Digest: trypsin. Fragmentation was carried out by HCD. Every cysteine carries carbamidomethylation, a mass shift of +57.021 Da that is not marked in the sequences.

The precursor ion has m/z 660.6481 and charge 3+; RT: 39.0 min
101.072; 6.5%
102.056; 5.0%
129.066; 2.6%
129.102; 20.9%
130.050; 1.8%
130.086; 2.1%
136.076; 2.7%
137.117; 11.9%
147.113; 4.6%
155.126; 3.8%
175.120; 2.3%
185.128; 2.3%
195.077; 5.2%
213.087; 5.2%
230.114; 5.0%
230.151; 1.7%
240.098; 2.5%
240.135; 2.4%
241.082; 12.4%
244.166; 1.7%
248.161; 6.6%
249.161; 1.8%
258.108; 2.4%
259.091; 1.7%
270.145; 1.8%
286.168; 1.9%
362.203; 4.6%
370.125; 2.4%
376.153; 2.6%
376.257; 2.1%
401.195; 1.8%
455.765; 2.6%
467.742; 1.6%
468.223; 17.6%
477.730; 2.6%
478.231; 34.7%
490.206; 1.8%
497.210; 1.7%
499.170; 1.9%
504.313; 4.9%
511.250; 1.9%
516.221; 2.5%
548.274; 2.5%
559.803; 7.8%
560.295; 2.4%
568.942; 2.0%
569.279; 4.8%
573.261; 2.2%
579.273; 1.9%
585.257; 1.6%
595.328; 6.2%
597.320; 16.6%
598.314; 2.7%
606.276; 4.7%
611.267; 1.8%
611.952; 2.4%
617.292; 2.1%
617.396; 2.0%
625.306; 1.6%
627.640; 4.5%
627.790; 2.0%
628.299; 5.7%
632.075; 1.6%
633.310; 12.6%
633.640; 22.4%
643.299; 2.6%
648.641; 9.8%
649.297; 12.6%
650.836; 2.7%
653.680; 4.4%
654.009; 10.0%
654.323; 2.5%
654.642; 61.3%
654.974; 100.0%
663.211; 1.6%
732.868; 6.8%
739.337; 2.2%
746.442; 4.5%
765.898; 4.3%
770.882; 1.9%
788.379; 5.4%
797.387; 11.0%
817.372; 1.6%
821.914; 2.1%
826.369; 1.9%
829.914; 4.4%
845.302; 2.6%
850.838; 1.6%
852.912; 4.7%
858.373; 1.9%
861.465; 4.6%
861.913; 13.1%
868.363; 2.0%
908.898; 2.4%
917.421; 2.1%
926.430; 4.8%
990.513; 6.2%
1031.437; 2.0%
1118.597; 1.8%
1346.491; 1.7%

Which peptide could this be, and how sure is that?
QEEEM[+15.9949]QAKEDELQKTK
Estimated probability: 99%

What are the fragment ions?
{"a1": 101.072, "imm. E": 102.056, "y1-H2O": 129.102, "y1-NH3": 130.086, "y1": 147.113, "a2": 230.114, "y2-H2O": 230.151, "b2-H2O": 240.098, "b2-NH3": 241.082, "y2": 248.161, "b2": 258.108, "int EE": 259.091, "b3-NH3": 370.125, "y3": 376.257, "b4-NH3": 499.170, "y4": 504.313, "y9²⁺": 559.803, "y10²⁺": 595.328, "y5": 617.396, "y11-NH3²⁺": 650.836, "prec-H2O³⁺": 654.642, "prec-NH3³⁺": 654.974, "y12²⁺": 732.868, "y6": 746.442, "y13-H2O²⁺": 788.379, "y13²⁺": 797.387, "y14-CH4SO²⁺": 829.914, "b7-NH3": 845.302, "y14-H2O²⁺": 852.912, "b14-NH3²⁺": 858.373, "y7": 861.465, "y14²⁺": 861.913, "b15-NH3²⁺": 908.898, "b15²⁺": 917.421, "y15²⁺": 926.430, "y8": 990.513, "y9": 1118.597, "b11-NH3": 1346.491}

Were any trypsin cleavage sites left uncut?
The peptide has 2, after K8 and K14.

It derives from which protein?
Myosin-11 (MYH11, P35749), residues 850 to 865.

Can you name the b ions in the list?
b2 and b15.

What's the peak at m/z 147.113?
mz=147.113; ion=y1; description=the last residue (K), charge 1+